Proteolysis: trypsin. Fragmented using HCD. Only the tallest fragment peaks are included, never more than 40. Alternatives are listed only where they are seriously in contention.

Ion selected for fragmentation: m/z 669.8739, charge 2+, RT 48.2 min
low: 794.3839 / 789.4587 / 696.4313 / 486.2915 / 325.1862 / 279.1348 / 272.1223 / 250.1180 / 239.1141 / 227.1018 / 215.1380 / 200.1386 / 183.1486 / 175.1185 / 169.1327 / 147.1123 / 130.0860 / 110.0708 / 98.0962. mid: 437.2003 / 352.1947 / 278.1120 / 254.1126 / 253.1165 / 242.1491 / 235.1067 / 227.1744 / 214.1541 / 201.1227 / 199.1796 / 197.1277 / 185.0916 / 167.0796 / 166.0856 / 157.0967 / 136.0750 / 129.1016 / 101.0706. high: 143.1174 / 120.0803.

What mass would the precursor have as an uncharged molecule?
1337.733 Da, obtained as 2 × (m/z − 1.00728).

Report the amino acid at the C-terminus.
Phenylalanine (F)

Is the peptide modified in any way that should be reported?
No.

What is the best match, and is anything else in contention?
THLPVQLLPSSF
Est. probability: 99%

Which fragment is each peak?
imm Q (101.0706); imm H (110.0708); imm F (120.0803); y_1+ (166.0856); y_2-H2O+ (235.1067); b_2+ (239.1141); y_2+ (253.1165); internal PSS-H2O (254.1126); internal PSS (272.1223); internal PVQ (325.1862); b_3+ (352.1947); y_4+ (437.2003); b_7+ (789.4587)

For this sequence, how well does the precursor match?
Compared with the calculated m/z (669.8744), the error amounts to -0.8 ppm.